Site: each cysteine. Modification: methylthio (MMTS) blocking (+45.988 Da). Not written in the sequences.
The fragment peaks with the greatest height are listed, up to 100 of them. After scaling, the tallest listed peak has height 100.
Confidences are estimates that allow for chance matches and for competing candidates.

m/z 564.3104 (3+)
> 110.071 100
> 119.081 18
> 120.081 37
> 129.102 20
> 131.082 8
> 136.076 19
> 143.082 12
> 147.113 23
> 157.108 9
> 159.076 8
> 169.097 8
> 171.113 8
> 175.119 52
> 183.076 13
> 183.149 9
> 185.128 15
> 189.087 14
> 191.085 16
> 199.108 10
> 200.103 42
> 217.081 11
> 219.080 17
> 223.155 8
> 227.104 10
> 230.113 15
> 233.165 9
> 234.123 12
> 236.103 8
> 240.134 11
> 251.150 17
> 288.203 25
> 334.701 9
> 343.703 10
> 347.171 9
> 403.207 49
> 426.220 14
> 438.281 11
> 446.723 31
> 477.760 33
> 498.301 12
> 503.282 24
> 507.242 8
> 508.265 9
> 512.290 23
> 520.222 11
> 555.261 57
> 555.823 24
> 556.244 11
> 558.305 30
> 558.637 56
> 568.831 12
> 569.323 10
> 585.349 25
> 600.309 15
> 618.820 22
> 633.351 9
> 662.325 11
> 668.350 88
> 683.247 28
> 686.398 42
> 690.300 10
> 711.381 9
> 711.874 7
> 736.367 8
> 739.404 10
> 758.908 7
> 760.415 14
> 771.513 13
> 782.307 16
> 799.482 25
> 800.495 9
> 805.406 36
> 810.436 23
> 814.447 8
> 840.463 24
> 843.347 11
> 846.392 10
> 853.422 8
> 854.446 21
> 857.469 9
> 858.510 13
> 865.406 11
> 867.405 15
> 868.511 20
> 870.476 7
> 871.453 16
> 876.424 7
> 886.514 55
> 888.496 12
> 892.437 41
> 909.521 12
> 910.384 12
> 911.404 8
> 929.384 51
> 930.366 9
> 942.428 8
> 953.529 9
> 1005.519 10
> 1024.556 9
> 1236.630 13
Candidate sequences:
1. RLPAFTLSHLENHR (confident, 99%)
Formula: C75H119N25O20; Monoisotopic mass: 1689.9063 Da; Precursor mass error: +1.8 ppm; Share of listed intensity explained: 48%; Bond coverage: 9 of 13; Measured neutral mass: 1689.909 Da
Matched peaks:
m/z 175.12: y1
m/z 426.22: y3
m/z 555.26: y4
m/z 668.35: y5
m/z 805.41: y6
m/z 403.21: y6²⁺
m/z 892.44: y7
m/z 446.72: y7²⁺
m/z 1005.52: y8
m/z 438.28: b4
m/z 585.35: b5
m/z 686.40: b6
m/z 343.70: b6²⁺
m/z 799.48: b7
m/z 886.51: b8
m/z 512.29: b9²⁺
m/z 568.83: b10²⁺
m/z 633.35: b11²⁺
m/z 758.91: b13²⁺
m/z 157.11: y1-H2O
m/z 334.70: b6-H2O²⁺
m/z 868.51: b8-H2O
m/z 503.28: b9-H2O²⁺
m/z 558.31: p-H2O³⁺
m/z 558.64: p-NH3³⁺
m/z 169.10: internal PA
m/z 223.16: internal HL-CO
m/z 251.15: internal HL
m/z 110.07: imm(H)
m/z 120.08: imm(F)

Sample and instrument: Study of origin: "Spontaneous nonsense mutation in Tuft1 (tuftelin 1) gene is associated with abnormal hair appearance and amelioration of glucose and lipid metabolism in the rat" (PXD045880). The sample derives from Rattus norvegicus. Experimental condition: strain: BXH6 recombinant inbred; material: liver; genotype: Tuft1 nonsense mutant. Cleavage enzyme: trypsin. Instrument: Orbitrap Exploris 480 (fragmentation by HCD).